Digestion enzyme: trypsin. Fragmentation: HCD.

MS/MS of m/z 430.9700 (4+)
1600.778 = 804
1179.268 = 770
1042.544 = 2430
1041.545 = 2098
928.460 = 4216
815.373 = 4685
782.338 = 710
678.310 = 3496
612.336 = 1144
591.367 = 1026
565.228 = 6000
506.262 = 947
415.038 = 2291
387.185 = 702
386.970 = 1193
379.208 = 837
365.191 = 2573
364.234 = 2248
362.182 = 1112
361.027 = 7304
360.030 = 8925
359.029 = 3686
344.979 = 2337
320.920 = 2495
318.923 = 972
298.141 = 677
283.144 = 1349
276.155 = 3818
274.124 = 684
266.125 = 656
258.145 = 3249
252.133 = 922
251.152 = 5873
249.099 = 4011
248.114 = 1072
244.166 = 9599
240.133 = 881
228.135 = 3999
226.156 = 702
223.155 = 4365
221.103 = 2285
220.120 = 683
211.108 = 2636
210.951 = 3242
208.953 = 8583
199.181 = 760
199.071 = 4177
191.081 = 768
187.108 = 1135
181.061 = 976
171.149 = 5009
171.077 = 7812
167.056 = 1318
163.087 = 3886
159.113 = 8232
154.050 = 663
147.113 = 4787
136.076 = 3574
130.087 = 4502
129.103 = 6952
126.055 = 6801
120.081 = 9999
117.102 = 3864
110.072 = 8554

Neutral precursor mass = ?
1719.851 Da; that is (m/z − 1.00728) times 4.

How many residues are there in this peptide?
A total of 14 residues.

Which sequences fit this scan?
ESVVQHLIHLC[+57.0215]EEK, very likely

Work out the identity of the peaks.
110.07	imm H
129.10	y1-H2O
565.23	y4
147.11	y1
815.37	y6
130.09	y1-NH3
928.46	y7
199.07	b2-H2O
276.16	y2
678.31	y5
258.15	y2-H2O
365.19	int. VQH
1042.54	y8 isotope
364.23	int. HLI
1041.55	y8
379.21	int. QHL
387.19	y3-H2O
298.14	b3-H2O